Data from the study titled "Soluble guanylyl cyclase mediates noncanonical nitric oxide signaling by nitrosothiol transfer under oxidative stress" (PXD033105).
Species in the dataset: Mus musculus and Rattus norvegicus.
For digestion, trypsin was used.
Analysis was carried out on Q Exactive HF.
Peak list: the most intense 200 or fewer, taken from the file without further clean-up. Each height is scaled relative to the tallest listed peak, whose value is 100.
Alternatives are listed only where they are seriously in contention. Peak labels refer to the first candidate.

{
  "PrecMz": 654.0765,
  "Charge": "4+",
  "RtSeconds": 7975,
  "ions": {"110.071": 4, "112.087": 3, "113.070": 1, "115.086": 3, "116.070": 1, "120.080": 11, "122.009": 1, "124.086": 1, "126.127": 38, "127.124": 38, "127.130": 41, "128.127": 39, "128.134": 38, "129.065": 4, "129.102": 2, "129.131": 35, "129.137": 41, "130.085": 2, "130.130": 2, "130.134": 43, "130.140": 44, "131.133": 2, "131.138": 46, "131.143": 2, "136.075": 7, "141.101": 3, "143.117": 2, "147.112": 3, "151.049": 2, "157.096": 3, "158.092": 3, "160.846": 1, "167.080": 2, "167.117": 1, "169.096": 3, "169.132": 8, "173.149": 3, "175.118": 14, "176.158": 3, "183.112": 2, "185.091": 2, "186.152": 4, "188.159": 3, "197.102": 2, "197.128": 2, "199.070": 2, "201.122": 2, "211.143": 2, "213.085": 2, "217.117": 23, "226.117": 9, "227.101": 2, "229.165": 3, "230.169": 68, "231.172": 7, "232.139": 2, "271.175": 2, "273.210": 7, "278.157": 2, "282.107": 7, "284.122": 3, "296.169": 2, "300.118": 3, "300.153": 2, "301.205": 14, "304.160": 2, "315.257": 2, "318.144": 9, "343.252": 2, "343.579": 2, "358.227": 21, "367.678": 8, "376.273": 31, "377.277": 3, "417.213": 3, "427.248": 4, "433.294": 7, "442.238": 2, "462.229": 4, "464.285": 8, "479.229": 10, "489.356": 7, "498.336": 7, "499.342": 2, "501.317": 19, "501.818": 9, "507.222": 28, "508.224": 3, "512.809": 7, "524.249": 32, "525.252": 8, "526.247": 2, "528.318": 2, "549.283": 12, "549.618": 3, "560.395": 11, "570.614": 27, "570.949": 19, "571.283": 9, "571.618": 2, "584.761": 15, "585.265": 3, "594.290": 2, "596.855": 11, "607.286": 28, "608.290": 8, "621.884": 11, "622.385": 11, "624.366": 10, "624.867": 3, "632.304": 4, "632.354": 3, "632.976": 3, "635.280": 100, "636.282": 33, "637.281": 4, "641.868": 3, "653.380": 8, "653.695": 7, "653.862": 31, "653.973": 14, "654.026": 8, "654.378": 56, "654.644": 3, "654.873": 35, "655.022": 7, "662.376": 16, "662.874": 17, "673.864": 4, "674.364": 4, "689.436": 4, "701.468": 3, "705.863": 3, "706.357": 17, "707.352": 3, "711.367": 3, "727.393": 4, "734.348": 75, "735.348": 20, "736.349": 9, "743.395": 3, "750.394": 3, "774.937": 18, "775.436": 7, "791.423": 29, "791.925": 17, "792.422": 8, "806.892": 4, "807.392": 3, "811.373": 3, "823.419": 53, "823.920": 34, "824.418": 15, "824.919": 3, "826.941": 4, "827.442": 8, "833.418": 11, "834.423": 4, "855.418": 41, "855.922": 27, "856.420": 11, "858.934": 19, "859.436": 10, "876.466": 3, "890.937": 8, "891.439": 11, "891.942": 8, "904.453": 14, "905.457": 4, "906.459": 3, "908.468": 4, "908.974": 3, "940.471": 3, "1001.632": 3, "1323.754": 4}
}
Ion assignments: 376.273: y_1 | 489.356: y_2 | 560.395: y_3 | 689.436: y_4 | 1001.632: y_7 | 501.317: y_7(2+) | 705.863: y_10(2+) | 806.892: y_12(2+) | 855.418: y_13(2+) | 570.614: y_13(3+) | 890.937: y_14(2+) | 594.290: y_14(3+) | 940.471: y_15(2+) | 301.205: b_1 | 358.227: b_2 | 507.222: b_3 | 635.280: b_4 | 734.348: b_5 | 833.418: b_6 | 904.453: b_7 | 673.864: y_10-CH4SO(2+) | 823.419: y_13-CH4SO(2+) | 858.934: y_14-CH4SO(2+) | 908.468: y_15-CH4SO(2+) | 273.210: a_1 | 479.229: a_3 | 607.286: a_4 | 706.357: a_5 | 141.101: int. AP-CO | 157.096: int. PS-CO | 167.080: int. PS-H2O | 169.096: int. AP | 185.091: int. PS | 282.107: int. PSD-H2O | 300.118: int. PSD | 300.153: int. VEA | 442.238: int. GRVE | 112.087: imm. R-NH3 | 230.169: tag ion | 126.127: reporter | 127.124: reporter | 127.130: reporter | 128.127: reporter | 128.134: reporter | 129.131: reporter | 129.137: reporter | 130.130: reporter | 130.134: reporter | 130.140: reporter | 131.133: reporter | 131.138: reporter | 131.143: reporter | 231.172: tag ion M+1 | 377.277: y_1 M+1 | 501.818: y_7(2+) M+1 | 508.224: b_3 M+1 | 570.949: y_13(3+) M+1 | 571.283: y_13(3+) M+2 | 571.618: y_13(3+) M+3 | 608.290: a_4 M+1 | 636.282: b_4 M+1 | 637.281: b_4 M+2 | 674.364: y_10-CH4SO(2+) M+1 | 735.348: b_5 M+1 | 736.349: b_5 M+2 | 807.392: y_12(2+) M+1 | 823.920: y_13-CH4SO(2+) M+1 | 824.418: y_13-CH4SO(2+) M+2 | 824.919: y_13-CH4SO(2+) M+3 | 834.423: b_6 M+1 | 855.922: y_13(2+) M+1 | 856.420: y_13(2+) M+2 | 859.436: y_14-CH4SO(2+) M+1 | 891.439: y_14(2+) M+1 | 891.942: y_14(2+) M+2 | 905.457: b_7 M+1 | 906.459: b_7 M+2 | 908.974: y_15-CH4SO(2+) M+1
Candidates, best first: {"[TMT6plex]-AGC[Methylthio]QVVAPSDM[Oxidation]M[Oxidation]DGRVEAIK[TMT6plex]": "99%"}
PTMs: a TMT 6/10/11-plex tag on the N-terminus, methylthio (MMTS) blocking on C3, oxidation on M11, oxidation on M12 and a TMT 6/10/11-plex tag on K20 | Formula: C102[13C]8H187N27[15N]2O35S4 | Mass error: -2.6 ppm | Backbone bonds with an ion: 14 of 19 | Precursor neutral mass: 2612.277 Da